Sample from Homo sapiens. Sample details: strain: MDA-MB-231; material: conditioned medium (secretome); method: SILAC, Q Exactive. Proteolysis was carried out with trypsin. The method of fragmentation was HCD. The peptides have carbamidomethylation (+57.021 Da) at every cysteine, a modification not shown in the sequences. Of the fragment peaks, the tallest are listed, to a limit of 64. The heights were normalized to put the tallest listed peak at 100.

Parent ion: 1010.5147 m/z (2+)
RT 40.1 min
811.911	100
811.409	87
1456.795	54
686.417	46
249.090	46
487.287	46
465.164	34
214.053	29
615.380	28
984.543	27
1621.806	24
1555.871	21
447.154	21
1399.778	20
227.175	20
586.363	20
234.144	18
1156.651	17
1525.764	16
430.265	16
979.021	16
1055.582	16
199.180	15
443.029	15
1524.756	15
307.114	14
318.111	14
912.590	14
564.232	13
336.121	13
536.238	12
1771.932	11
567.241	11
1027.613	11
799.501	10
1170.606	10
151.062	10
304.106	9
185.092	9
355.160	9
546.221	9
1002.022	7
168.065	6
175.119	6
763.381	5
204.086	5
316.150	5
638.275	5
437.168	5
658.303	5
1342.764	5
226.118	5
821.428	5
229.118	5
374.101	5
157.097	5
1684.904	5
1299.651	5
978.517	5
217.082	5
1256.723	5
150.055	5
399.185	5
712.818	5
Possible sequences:
1. TM[Oxidation]SEVGGSVEDLIAKGPVSK (prob. 99%)
PTMs: oxidation on M2 | Formula: C85H146N22O32S | Theoretical neutral mass: 2019.0194 Da | Mass error: -2.3 ppm | Matched intensity: 52% | Cleavages seen: 15 of 19 | Protein match: Cathepsin D (CTSD, P07339) | Precursor neutral mass: 2019.015 Da
Labelled peaks:
- 234.144: y2+
- 430.265: y4+
- 487.287: y5+
- 615.380: y6+
- 686.417: y7+
- 799.501: y8+
- 912.590: y9+
- 1027.613: y10+
- 1156.651: y11+
- 1342.764: y13+
- 1399.778: y14+
- 1456.795: y15+
- 1555.871: y16+
- 1684.904: y17+
- 1771.932: y18+
- 249.090: b2+
- 336.121: b3+
- 465.164: b4+
- 564.232: b5+
- 185.092: b2-CH4SO+
- 318.111: b3-H2O+
- 447.154: b4-H2O+
- 546.221: b5-H2O+
- 437.168: a4+
- 536.238: a5+
- 978.517: precursor-CH4SO++
- 157.097: int VG
- 199.180: int LI-CO
- 217.082: int SE
- 227.175: int LI
- 229.118: int EV
- 316.150: int SEV